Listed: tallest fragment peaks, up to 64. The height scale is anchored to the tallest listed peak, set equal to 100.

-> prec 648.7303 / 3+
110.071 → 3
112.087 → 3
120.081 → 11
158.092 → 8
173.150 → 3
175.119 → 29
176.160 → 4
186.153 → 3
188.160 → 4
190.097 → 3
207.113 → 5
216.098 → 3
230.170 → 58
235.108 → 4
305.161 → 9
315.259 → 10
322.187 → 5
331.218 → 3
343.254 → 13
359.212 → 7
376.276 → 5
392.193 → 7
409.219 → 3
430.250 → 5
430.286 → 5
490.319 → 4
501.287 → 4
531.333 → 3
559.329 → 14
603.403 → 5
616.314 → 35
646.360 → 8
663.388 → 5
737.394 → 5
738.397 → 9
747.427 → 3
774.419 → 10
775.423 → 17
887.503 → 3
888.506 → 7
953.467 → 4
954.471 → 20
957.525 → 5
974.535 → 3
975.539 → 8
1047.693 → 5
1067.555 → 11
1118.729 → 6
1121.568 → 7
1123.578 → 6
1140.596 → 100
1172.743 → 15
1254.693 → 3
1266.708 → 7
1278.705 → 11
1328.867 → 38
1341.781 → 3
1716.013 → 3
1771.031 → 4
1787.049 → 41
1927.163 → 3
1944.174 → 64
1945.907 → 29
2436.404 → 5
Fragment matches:
230.170 → whole tag
331.218 → a1+
359.212 → b1+
376.276 → y1+
430.250 → b2+
490.319 → y2+
501.287 → b3+
603.403 → y3+
616.314 → b4+
1047.693 → y5+
1118.729 → y6+
1328.867 → y8+
1341.781 → b9+
1944.174 → p+
What it could be:
  (+229.16)-EAADPLASK(+229.16)LNK(+229.16) (near certain)
Elemental formula: C78[13C]12H153N18[15N]3O25 | Monoisotopic mass: 1943.1660 Da | Error: +1.6 ppm | Intensity explained: 33% | Bonds covered: 9 of 11 | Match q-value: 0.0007 | Source protein: Coatomer subunit beta (COPB1, P53618) | Residues: 704-715 | Species: Homo sapiens

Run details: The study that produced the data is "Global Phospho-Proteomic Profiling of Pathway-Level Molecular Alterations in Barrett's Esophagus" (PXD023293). The sample comes from Homo sapiens. Sample details: material: esophageal biopsy; multiplexed: Barrett's esophagus, paired adjacent normal and non-Barrett's control biopsies. Cleavage enzyme: trypsin. Data acquired on Q Exactive HF-X. Fragment m/z values are singly charged equivalents where a charge could be assigned, and as recorded otherwise.